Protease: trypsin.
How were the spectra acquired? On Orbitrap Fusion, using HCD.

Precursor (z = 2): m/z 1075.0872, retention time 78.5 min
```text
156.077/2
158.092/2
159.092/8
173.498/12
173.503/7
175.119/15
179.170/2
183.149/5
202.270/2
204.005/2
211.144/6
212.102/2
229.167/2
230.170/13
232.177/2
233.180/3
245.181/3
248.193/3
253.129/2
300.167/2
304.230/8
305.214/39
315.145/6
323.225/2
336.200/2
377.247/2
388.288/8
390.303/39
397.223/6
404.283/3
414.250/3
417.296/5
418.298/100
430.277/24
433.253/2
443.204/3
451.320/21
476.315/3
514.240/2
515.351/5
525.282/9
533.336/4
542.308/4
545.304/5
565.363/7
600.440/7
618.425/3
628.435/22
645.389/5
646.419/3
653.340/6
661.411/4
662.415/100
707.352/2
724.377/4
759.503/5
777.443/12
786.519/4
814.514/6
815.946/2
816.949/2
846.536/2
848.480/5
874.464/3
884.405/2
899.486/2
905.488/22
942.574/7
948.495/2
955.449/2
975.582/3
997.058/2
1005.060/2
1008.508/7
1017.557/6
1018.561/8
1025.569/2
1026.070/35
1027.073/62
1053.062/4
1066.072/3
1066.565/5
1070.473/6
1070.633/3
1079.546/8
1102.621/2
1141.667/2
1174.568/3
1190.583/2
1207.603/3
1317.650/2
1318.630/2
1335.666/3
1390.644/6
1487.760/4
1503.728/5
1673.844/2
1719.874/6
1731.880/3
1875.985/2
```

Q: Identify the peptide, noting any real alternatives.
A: [+304.2071]-LPLWQQAC[+57.0215]ADPNK[+304.2071]
Confidence: 99%

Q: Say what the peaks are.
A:
* 159.092 = imm. W
* 183.149 = internal PL-28
* 211.144 = internal PL
* 212.102 = internal PN
* 305.214 = tag ion
* 315.145 = internal WQ
* 390.303 = a1
* 397.223 = internal PLW
* 418.298 = b1
* 443.204 = internal WQQ
* 451.320 = y1
* 514.240 = internal WQQA
* 515.351 = b2
* 525.282 = internal PLWQ
* 565.363 = y2
* 600.440 = a3
* 628.435 = b3
* 645.389 = y3-17
* 653.340 = internal PLWQQ
* 662.415 = y3
* 724.377 = internal PLWQQA
* 777.443 = y4
* 786.519 = a4
* 814.514 = b4
* 848.480 = y5
* 942.574 = b5
* 1008.508 = y6
* 1070.633 = b6
* 1079.546 = y7
* 1141.667 = b7
* 1190.583 = y8-17
* 1207.603 = y8
* 1317.650 = y9-18
* 1318.630 = y9-17
* 1335.666 = y9
* 1487.760 = b10
* 1503.728 = y10-18
* 1731.880 = y12

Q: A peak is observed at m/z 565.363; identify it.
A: m/z 565.363 is assigned as y2, that is, the last 2 residues (NK), charge 1+.

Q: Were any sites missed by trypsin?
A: No missed cleavages.

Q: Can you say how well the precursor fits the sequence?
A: Since the calculated m/z is 1075.0896, the error works out to -2.3 ppm.

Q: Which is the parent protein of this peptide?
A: BAR/IMD domain-containing adapter protein 2 (Baiap2, Q6GMN2), residues 223 to 235.